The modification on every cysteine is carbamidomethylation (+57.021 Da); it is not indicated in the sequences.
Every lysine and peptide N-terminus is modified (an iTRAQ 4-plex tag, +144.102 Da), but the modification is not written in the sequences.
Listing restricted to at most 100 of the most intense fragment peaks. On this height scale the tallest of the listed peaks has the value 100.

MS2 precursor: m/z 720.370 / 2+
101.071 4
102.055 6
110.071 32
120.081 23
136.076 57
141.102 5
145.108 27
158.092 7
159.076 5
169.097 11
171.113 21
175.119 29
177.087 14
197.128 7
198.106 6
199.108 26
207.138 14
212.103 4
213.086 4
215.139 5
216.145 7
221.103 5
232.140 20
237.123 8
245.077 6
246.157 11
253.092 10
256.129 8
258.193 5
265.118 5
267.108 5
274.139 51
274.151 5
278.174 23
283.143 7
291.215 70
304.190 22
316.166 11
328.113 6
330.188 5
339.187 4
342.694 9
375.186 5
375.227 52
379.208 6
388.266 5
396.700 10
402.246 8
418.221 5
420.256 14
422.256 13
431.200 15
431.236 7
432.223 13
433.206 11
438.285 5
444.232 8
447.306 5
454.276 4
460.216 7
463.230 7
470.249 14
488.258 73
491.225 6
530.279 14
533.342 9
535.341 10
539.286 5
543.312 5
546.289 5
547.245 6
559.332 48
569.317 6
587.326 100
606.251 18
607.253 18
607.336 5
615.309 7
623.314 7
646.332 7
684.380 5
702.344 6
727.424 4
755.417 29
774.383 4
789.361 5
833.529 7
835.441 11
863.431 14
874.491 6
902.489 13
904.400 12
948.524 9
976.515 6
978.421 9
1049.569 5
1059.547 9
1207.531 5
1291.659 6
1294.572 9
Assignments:
m/z 177.087: y2 +TG
m/z 274.139: y3 +P
m/z 375.186: y4 +T
m/z 216.145: b1 +A
m/z 330.188: b3 +GG
m/z 431.236: b4 +T
m/z 488.258: b5 +G
m/z 587.326: b6 +V
m/z 684.380: b7 +P
m/z 755.417: b8 +A
m/z 902.489: b9 +F
m/z 159.076: y2-H2O
m/z 256.129: y3-H2O
m/z 470.249: b5-H2O
m/z 569.317: b6-H2O
m/z 559.332: a6
m/z 727.424: a8
m/z 874.491: a9
m/z 316.166: internal PAF
m/z 120.081: Imm-F
m/z 136.076: Imm-Y
m/z 145.108: intact tag
Proposed sequence: AGGTGVPAFYTPTG
ID confidence: 99%
Chemical formula: C63[13C]3H98N15[15N]O20 | Monoisotopic mass: 1438.7214 Da | Matched intensity: 38% | Cleavages seen: 11 of 13 | Protein: Succinyl-CoA:3-ketoacid coenzyme A transferase 2A, mitochondrial (Oxct2a, Q9JJN4) | Location: 147-160 | Organism: Mus musculus | Specificity: one end was not made by the enzyme | Stretches of unproven order: T13-G14

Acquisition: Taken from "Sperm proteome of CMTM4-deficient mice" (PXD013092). Taxon: Mus musculus. Sample details: material: sperm; itraq mix: Cmtm4 knockout and wild type. Protease: trypsin. Instrument = Q Exactive.